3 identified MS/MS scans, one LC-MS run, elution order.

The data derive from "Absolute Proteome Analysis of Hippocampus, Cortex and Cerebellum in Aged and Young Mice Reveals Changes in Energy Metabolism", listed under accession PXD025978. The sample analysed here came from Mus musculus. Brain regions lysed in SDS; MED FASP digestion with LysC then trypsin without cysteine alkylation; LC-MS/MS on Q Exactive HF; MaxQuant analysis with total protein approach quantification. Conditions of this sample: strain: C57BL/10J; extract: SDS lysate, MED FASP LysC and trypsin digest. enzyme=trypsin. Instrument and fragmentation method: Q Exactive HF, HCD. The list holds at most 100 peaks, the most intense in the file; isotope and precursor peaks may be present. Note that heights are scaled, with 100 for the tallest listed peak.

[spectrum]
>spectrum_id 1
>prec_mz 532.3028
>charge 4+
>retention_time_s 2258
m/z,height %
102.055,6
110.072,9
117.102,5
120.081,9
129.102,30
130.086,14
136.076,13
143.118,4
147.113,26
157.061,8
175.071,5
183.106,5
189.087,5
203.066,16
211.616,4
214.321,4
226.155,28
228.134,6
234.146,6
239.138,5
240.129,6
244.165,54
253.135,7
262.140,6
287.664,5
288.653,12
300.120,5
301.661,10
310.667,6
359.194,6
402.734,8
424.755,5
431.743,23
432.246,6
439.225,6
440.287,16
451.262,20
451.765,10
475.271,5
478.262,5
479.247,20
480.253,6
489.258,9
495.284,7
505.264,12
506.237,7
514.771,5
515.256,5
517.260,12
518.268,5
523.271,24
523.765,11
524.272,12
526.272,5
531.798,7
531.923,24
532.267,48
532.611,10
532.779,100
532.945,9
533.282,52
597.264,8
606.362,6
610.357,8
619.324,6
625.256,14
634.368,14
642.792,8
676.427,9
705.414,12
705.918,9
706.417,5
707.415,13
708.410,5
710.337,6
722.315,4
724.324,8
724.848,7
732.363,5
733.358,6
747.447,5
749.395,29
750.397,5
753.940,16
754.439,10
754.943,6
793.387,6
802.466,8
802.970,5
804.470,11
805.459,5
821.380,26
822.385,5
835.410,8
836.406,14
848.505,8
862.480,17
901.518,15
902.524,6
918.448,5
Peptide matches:
1. RAHGTPPPVSPKPPPPPTAPK [99%]
Formula: C98H156N28O25
Bonds covered: 11 of 20
Protein: Caskin-1 (Caskin1, Q6P9K8)
Species: Mus musculus
Observed mass: 2125.182 Da
Peaks accounted for:
mz,ion
110.07,imm H
129.10,y1-H2O
130.09,y1-NH3
147.11,y1
183.11,b3^2+
211.62,b4^2+
226.16,y2-H2O
244.17,y2
253.14,b5-H2O^2+
262.14,b5^2+
301.66,b6-H2O^2+
310.67,b6^2+
359.19,b7^2+
402.73,y8^2+
451.26,y9^2+
451.77,y9^2+ isotope
505.26,b5-H2O
523.27,b5
524.27,b5 isotope
606.36,int(PPVSPK)
610.36,y6
705.41,y14^2+
705.92,y14^2+ isotope
706.42,y14^2+ 2nd isotope
707.42,y7
753.94,y15^2+
754.44,y15^2+ isotope
754.94,y15^2+ 2nd isotope
802.47,y16^2+
802.97,y16^2+ isotope
804.47,y8
901.52,y9
902.52,y9 isotope

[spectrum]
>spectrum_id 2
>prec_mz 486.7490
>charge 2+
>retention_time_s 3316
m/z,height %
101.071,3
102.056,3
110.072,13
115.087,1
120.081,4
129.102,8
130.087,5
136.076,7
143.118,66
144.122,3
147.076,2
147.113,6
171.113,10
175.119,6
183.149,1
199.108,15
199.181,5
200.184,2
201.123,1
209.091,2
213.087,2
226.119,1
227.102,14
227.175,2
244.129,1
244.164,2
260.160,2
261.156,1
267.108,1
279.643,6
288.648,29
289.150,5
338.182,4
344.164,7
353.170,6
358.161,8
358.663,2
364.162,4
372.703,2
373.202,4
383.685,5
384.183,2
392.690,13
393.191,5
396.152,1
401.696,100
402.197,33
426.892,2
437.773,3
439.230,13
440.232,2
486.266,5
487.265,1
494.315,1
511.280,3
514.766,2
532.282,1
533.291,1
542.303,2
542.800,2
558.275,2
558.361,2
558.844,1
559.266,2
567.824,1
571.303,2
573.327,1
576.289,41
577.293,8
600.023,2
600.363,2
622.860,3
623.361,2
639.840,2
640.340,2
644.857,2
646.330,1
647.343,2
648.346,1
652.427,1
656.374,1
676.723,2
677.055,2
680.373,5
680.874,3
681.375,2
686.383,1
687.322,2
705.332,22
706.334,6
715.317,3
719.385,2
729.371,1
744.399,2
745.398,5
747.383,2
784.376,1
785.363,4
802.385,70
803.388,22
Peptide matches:
1. GIPEHTYR [99%]
Formula: C43H65N13O13
Bonds covered: 6 of 7
Protein: Thy-1 membrane glycoprotein (Thy1, P01831)
Species: Mus musculus
Observed mass: 971.483 Da
Cleavage: one end was not made by the enzyme
Peaks accounted for:
mz,ion
102.06,imm E
110.07,imm H
136.08,imm Y
143.12,a2
144.12,a2 isotope
171.11,b2
175.12,y1
199.11,int(PE-CO)
209.09,int(PE-H2O)
227.10,int(PE)
267.11,int(EH)
279.64,y4-H2O^2+
288.65,y4^2+
289.15,y4^2+ isotope
338.18,y2
344.16,y5-H2O^2+
353.17,y5^2+
364.16,int(PEH)
392.69,y6-H2O^2+
393.19,y6-H2O^2+ isotope
401.70,y6^2+
402.20,y6^2+ isotope
439.23,y3
440.23,y3 isotope
558.28,y4-H2O
559.27,y4-NH3
576.29,y4
577.29,y4 isotope
687.32,y5-H2O
705.33,y5
706.33,y5 isotope
784.38,y6-H2O
785.36,y6-NH3
802.39,y6
803.39,y6 isotope

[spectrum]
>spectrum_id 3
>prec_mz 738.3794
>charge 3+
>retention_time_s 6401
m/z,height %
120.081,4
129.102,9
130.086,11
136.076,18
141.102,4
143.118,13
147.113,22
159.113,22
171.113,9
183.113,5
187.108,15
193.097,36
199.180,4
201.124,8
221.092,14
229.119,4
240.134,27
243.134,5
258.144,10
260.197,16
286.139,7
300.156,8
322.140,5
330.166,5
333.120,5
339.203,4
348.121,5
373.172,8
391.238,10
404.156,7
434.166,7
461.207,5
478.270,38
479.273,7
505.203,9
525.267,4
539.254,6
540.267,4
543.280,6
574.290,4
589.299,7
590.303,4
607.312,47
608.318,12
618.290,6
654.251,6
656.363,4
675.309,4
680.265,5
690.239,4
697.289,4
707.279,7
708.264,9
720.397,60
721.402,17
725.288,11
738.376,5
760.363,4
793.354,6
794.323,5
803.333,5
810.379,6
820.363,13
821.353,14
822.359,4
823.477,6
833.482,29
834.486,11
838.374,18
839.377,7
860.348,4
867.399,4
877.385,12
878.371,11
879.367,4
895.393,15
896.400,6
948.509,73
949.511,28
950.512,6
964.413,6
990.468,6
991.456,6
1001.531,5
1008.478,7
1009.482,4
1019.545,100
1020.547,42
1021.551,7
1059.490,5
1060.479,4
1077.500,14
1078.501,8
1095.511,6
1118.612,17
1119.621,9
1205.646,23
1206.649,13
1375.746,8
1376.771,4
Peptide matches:
1. GYTNW[+31.9898]AIGLSVADLIESMLK [85%]
2. anything else [15%]
Formula: C99H157N23O32S
Bonds covered: 17 of 19
Protein: L-lactate dehydrogenase B chain (Ldhb, P16125)
Species: Mus musculus
Observed mass: 2212.116 Da
Peaks accounted for:
mz,ion
129.10,y1-H2O
130.09,y1-NH3
136.08,imm Y
143.12,int(IG-CO)
147.11,y1
159.11,int(SV-CO)
171.11,int(IG)
183.11,int(LS-H2O)
187.11,int(SV)
193.10,a2
201.12,int(LS)
221.09,b2
229.12,int(DL)
240.13,int(GLS-H2O)
243.13,int(IE)
258.14,int(GLS)
260.20,y2
286.14,int(VAD)
300.16,int(ADL)
322.14,b3
330.17,int(IES)
333.12,int(NW[+31.9898])
348.12,int(ESM)
373.17,int(SVAD)
391.24,y3
404.16,int(NW[+31.9898]A)
434.17,int(TNW[+31.9898])
461.21,int(IESM)
478.27,y4
479.27,y4 isotope
505.20,int(TNW[+31.9898]A)
589.30,y5-H2O
590.30,y5-H2O isotope
607.31,y5
608.32,y5 isotope
654.25,b5
707.28,b6-H2O
708.26,b6-NH3
720.40,y6
721.40,y6 isotope
725.29,b6
738.38,p^3+
810.38,a7
820.36,b7-H2O
821.35,b7-NH3
822.36,b7-NH3 isotope
833.48,y7
834.49,y7 isotope
838.37,b7
839.38,b7 isotope
867.40,a8
877.39,b8-H2O
878.37,b8-NH3
879.37,b8-NH3 isotope
895.39,b8
896.40,b8 isotope
948.51,y8
949.51,y8 isotope
950.51,y8 2nd isotope
990.47,b9-H2O
991.46,b9-NH3
1001.53,y9-H2O
1008.48,b9
1009.48,b9 isotope
1019.55,y9
1020.55,y9 isotope
1021.55,y9 2nd isotope
1077.50,b10-H2O
1078.50,b10-H2O isotope
1095.51,b10
1118.61,y10
1119.62,y10 isotope
1205.65,y11
1206.65,y11 isotope
1375.75,y13